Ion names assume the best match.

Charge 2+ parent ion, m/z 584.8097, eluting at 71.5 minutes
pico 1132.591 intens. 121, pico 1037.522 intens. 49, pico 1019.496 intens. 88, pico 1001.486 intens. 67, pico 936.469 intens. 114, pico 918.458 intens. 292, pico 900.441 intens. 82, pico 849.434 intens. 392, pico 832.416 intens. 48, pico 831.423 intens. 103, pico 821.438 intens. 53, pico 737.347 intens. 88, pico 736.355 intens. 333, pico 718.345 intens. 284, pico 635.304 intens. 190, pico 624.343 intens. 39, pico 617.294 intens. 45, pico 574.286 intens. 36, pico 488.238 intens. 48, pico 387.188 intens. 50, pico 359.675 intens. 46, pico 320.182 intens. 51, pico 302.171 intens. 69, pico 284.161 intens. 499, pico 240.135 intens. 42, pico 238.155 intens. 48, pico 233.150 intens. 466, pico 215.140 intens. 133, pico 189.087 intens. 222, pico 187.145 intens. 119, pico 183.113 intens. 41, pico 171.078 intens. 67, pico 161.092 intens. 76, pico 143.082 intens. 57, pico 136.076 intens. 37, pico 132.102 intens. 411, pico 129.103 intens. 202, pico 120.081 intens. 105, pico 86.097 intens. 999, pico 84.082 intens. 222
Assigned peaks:
y1: 132.102
y2: 233.150
y3: 320.182
b3: 387.188
b4: 488.238
b5: 635.304
b6: 736.355
b7: 849.434
b8: 936.469
b9: 1037.522
y2-H2O: 215.140
y3-H2O: 302.171
b2-H2O: 240.135
b5-H2O: 617.294
b6-H2O: 718.345
b6-H2O²⁺: 359.675
b7-H2O: 831.423
b7-NH3: 832.416
b8-H2O: 918.458
a7: 821.438
int(ST-CO): 161.092
int(ST-H2O): 171.078
int(ST): 189.087
immonium K-NH3: 84.082
immonium L/I: 86.097
immonium F: 120.081
Proposed sequence: KEETFTLSTI (confident, 99%)
Mods: none
Formula: C52H85N11O19
Precursor mass error: +2.2 ppm
Explained intensity: 76%
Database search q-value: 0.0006
Species: Homo sapiens
Measured neutral mass: 1167.605 Da

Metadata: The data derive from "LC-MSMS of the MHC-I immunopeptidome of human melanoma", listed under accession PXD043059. This one is from Homo sapiens. The sample: extract: MHC class I immunoprecipitated peptides. The spectra come from peptides that were not subjected to protease digestion. The mass spectrometer used for acquisition was orbitrap.